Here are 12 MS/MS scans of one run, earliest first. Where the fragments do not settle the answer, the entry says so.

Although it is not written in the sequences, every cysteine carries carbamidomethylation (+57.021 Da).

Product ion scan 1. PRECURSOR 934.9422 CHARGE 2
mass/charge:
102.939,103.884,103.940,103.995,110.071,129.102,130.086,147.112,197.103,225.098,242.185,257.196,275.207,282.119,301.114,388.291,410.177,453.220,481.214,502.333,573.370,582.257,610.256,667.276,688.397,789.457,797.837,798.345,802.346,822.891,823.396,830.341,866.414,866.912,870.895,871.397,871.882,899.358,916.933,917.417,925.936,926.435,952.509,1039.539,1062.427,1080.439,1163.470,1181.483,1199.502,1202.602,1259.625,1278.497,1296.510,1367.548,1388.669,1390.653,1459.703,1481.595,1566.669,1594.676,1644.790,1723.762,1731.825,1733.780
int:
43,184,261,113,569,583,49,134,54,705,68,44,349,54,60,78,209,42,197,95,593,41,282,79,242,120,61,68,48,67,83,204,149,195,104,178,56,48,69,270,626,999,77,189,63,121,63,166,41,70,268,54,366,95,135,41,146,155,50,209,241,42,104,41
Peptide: unassigned

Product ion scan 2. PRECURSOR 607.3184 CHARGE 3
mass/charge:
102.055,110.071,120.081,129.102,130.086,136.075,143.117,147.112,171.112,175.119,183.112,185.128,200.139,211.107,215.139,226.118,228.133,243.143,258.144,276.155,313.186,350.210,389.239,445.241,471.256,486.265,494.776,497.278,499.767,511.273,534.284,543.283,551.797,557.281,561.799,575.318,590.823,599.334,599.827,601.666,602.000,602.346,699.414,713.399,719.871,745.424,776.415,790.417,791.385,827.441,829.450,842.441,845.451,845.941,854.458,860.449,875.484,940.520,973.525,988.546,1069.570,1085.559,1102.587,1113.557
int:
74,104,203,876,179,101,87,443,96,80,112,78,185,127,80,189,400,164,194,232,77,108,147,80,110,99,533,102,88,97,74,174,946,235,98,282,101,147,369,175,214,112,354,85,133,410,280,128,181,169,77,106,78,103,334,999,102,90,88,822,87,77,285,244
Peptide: QVKEHLSGIYEFLEK, 75%
Peak assignments:
imm(E): 102.055
imm(H): 110.071
imm(F): 120.081
y1-H2O: 129.102
y1-NH3: 130.086
imm(Y): 136.075
y1: 147.112
a2: 200.139
b2-NH3: 211.107
b2: 228.133
b4++: 243.143
y2-H2O: 258.144
y2: 276.155
y3: 389.239
y7++: 471.256
y8++: 499.767
y9-H2O++: 534.284
y9++: 543.283
y10-H2O++: 590.823
y10++: 599.827
y9: 1085.559

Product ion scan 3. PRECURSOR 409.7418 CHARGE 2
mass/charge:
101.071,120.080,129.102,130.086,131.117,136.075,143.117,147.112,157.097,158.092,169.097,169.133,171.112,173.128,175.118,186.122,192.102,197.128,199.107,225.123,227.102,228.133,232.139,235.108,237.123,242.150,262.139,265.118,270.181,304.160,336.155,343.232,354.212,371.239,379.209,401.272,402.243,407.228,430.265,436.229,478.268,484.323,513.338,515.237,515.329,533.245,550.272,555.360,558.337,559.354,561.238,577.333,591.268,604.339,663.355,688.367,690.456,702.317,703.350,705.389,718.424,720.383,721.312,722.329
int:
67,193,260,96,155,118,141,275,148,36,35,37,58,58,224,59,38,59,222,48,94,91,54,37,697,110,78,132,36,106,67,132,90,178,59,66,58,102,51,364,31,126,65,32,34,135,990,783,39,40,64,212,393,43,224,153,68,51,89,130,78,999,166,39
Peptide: LQFSPVK, 85%
Peak assignments:
imm(Q): 101.071
imm(F): 120.080
y1-H2O: 129.102
y1-NH3: 130.086
y1: 147.112
b2-NH3: 225.123
b2: 242.150
y3: 343.232
y4: 430.265
y5: 577.333
y6-NH3: 688.367
y6: 705.389
Probably mixed in: VGINGFGR (2+, m/z 410.23): b2 157.097, y1 175.118, y2 232.139, b3 270.181, y3 379.209, y4 436.229, y5 550.272, y6 663.355

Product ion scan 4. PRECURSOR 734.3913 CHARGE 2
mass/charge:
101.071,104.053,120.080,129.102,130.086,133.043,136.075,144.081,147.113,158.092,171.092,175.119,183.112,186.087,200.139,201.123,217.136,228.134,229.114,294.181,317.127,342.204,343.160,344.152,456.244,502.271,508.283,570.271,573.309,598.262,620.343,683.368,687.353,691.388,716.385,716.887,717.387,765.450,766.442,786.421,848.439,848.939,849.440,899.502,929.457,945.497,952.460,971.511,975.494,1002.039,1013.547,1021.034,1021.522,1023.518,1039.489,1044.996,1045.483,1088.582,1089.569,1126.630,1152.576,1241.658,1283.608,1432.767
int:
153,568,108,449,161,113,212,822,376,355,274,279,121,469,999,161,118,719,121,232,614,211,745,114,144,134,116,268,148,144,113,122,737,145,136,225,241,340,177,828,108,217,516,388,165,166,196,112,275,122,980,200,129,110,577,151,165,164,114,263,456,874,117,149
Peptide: AKTRYAM(ox)NQQLK, 75%
Peak assignments:
imm(Q): 101.071
imm(M): 104.053
y1-H2O: 129.102
y1-NH3: 130.086
imm(Y): 136.075
y1: 147.113
b2-NH3: 183.112
b2: 200.139
b5: 620.343
b6: 691.388
y7: 848.439
b8: 952.460
Probably mixed in: NIDLNLVNAQQAR (2+, m/z 734.90): y1 175.119, b2 228.134, b3 343.160, b4 456.244, y4 502.271, y5 573.309, b6 683.368, y6 687.353, y7 786.421, y8 899.502, y9 1013.547, y10 1126.630, y11 1241.658

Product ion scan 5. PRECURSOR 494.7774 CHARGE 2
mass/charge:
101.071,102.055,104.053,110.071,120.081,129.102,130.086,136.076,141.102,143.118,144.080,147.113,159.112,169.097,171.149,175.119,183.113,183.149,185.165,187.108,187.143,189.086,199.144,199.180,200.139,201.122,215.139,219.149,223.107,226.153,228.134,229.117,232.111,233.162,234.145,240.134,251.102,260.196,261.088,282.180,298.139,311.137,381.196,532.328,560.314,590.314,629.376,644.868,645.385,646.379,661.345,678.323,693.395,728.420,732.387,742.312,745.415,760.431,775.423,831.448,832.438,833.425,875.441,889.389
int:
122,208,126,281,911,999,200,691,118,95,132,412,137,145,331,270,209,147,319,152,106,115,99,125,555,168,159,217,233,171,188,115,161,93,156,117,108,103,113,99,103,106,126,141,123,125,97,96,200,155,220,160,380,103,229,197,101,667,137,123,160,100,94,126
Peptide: RGEEIVASK, 70%
Peak assignments:
imm(E): 102.055
y1-H2O: 129.102
y1-NH3: 130.086
y1: 147.113
y2: 234.145
y6: 646.379
y7: 775.423
y8: 832.438

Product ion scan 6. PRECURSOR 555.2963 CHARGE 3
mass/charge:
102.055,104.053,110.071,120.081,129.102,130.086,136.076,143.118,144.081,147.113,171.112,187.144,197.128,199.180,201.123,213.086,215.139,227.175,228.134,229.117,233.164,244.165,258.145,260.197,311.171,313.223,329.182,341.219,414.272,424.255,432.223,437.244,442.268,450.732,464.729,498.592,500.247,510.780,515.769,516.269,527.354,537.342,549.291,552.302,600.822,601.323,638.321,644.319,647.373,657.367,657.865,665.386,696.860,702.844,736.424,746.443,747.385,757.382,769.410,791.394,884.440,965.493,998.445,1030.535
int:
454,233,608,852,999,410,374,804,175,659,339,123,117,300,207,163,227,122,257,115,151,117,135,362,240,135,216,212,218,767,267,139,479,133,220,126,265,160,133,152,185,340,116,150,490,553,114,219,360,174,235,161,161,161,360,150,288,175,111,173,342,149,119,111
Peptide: no reliable match

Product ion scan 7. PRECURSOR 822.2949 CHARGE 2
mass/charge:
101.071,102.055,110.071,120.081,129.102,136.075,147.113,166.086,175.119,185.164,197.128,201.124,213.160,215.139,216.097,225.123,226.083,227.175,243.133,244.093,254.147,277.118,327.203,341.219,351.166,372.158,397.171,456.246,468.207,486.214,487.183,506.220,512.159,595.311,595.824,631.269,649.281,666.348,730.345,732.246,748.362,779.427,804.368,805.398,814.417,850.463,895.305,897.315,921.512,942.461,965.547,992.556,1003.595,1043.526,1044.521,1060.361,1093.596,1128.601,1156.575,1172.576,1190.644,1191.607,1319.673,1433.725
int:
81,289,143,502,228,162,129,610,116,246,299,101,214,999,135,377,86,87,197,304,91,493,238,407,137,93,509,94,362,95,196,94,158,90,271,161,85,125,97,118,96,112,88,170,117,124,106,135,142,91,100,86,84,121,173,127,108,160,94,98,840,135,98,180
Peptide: no peptide assigned

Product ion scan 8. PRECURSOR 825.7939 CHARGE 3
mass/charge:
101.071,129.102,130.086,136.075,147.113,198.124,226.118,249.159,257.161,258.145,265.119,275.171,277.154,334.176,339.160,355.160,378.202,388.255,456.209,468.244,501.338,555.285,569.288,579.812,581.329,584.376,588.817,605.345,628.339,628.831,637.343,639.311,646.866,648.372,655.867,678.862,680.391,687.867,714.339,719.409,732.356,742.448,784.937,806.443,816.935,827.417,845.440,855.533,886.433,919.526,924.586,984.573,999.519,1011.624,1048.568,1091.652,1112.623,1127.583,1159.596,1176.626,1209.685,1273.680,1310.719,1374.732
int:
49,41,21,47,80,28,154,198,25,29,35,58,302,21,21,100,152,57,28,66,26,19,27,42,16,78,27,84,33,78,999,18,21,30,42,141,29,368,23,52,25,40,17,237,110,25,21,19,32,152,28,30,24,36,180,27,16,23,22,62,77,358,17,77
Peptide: no confident match
Some peaks fit a peptide that may have been co-isolated: LYTPQEISAM(ox)ILQK (2+, m/z 825.94): y1 147.113, y2 275.171, b2 277.154, b3 378.202, y3 388.255, y4 501.338, y5 648.372, y6 719.409, b6 732.356, y7 806.443, b7 845.440, y8 919.526, y9 1048.568, y10 1176.626, y11 1273.680, y12 1374.732

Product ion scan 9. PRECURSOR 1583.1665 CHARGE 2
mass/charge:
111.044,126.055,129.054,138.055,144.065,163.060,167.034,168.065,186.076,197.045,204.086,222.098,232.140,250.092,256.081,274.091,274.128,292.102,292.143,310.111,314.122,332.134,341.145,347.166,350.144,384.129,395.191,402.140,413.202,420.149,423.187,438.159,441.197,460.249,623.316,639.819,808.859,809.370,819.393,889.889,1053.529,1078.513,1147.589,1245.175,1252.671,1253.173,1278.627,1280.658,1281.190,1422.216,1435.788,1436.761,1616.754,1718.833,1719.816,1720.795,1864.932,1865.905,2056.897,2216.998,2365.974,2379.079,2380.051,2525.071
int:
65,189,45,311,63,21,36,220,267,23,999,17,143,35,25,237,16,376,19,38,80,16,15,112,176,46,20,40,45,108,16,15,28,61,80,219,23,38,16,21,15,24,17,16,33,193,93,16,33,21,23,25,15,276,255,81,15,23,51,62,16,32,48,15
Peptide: no reliable match

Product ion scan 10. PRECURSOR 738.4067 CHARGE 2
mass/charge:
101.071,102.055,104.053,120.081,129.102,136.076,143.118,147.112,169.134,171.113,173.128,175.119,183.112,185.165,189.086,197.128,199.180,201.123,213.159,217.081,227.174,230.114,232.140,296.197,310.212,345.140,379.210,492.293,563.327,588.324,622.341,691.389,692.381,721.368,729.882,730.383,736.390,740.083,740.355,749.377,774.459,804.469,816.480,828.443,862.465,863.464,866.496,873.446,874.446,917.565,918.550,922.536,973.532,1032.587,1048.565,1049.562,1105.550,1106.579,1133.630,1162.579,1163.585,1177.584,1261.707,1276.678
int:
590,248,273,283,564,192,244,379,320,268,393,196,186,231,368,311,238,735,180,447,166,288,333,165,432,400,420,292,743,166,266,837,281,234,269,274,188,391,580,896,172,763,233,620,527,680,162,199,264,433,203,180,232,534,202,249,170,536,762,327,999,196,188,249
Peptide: no confident match
Some peaks fit a peptide that may have been co-isolated: SEQTDLLQALFGR (2+, m/z 739.39): y1 175.119, b2 217.081, y2 232.140, b3 345.140, y3 379.210, y4 492.293, y5 563.327, y6 691.389, y7 804.469, y9 1032.587, y10 1133.630

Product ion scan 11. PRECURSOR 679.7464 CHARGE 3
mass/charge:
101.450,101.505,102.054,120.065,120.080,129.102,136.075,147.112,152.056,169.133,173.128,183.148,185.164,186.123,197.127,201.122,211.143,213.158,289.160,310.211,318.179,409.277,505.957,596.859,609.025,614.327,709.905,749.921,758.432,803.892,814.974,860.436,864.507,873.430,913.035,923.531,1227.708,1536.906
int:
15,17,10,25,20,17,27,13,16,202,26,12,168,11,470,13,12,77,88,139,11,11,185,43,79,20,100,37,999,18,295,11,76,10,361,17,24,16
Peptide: not identified

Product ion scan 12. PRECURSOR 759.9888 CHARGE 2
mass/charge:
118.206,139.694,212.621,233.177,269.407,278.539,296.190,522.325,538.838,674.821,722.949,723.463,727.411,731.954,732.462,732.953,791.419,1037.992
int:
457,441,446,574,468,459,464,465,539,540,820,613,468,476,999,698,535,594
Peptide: VLGVALLAFLVLYK, 50%
Peak assignments:
y4: 522.325

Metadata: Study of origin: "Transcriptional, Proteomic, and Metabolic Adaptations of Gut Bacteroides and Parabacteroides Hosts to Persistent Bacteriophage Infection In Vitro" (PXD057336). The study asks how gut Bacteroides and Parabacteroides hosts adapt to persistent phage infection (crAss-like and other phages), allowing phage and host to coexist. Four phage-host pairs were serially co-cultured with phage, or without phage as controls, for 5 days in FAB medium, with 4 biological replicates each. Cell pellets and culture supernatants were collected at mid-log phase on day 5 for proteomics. The digesting enzyme was trypsin. MS/MS on Orbitrap Exploris 480, fragmentation by HCD.